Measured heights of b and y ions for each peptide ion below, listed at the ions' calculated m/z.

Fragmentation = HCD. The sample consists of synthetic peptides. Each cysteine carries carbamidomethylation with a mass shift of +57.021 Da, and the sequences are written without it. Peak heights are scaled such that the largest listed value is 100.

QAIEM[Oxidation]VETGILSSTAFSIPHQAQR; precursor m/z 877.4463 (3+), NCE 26
175.119:7 = y1
200.103:23 = b2
313.187:12 = b3
368.696:22 = y6++
374.215:7 = y3
736.385:100 = y6
771.905:25 = y14++
849.469:23 = y7
856.958:35 = y16++
907.481:33 = y17++
936.501:21 = y8
972.003:69 = y18++
1021.537:38 = y19++
1083.569:28 = y9
1095.055:24 = y20++
1159.576:50 = y21++
1216.118:11 = y22++

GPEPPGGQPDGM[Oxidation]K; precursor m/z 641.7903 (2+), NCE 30
147.113:1 = y1
155.081:10 = b2
284.124:13 = b3
294.148:1 = y2
351.170:3 = y3
381.177:2 = b4
451.705:5 = y9++
478.230:1 = b5
500.232:100 = y10++
535.251:1 = b6
563.249:6 = y5
564.753:1 = y11++
592.273:1 = b7
613.280:1 = y12++
691.308:1 = y6
720.331:2 = b8
748.329:1 = y7
805.351:2 = y8
902.404:12 = y9
932.411:1 = b10
999.456:21 = y10
1128.499:2 = y11

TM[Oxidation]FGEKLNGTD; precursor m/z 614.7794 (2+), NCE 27
134.045:17 = y1
235.092:16 = y2
249.090:70 = b2
396.159:12 = b3
469.226:4 = b8++
548.261:11 = b10++
582.223:7 = b5
647.336:12 = y6
823.402:7 = b7
833.400:32 = y8
937.445:11 = b8
980.468:100 = y9
994.466:6 = b9

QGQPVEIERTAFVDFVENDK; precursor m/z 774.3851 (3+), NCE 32
147.113:16 = y1
186.087:27 = b2
262.140:19 = y2
314.146:39 = b3
376.183:31 = y3
376.185:31 = y6++
505.225:29 = y4
604.294:16 = y5
605.315:3 = b11++
720.859:7 = y12++
751.362:22 = y6
785.381:9 = y13++
785.897:8 = b14++
841.923:18 = y14++
866.389:24 = y7
906.444:34 = y15++
955.978:19 = y16++
965.457:14 = y8
1004.505:100 = y17++
1068.534:4 = y18++
1097.045:8 = y19++
1112.526:8 = y9

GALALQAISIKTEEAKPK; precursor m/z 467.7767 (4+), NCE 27
129.066:14 = b2
147.113:2 = y1
222.152:3 = y4++
242.150:46 = b3
244.166:18 = y2
313.187:31 = b4
351.195:1 = y6++
372.261:2 = y3
377.552:6 = y10+++
401.719:2 = y7++
415.247:6 = y11+++
426.271:11 = b5
438.926:1 = y12+++
443.298:5 = y4
465.766:14 = y8++
481.612:11 = y13+++
519.307:34 = y14+++
522.308:8 = y9++
542.986:17 = y15+++
554.330:4 = b6
565.824:94 = y10++
572.340:4 = y5
574.665:1 = b17+++
580.680:12 = y16+++
622.366:46 = y11++
625.367:8 = b7
648.880:5 = b13++
657.885:100 = y12++
701.383:3 = y6
713.401:28 = b14++
721.914:63 = y13++
778.456:26 = y14++
802.430:9 = y7
813.975:11 = y15++
930.525:5 = y8
1043.609:1 = y9
1130.642:2 = y10
1314.763:1 = y12

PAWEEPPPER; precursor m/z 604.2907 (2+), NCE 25
169.097:15 = b2
175.119:3 = y1
298.164:2 = y5++
355.176:15 = b3
401.214:3 = y3
484.219:16 = b4
498.267:8 = y4
520.246:12 = y8++
555.764:1 = y9++
595.320:100 = y5
613.262:37 = b5
710.314:3 = b6
724.362:24 = y6
853.405:22 = y7
1033.463:2 = b9
1039.484:24 = y8
1110.521:10 = y9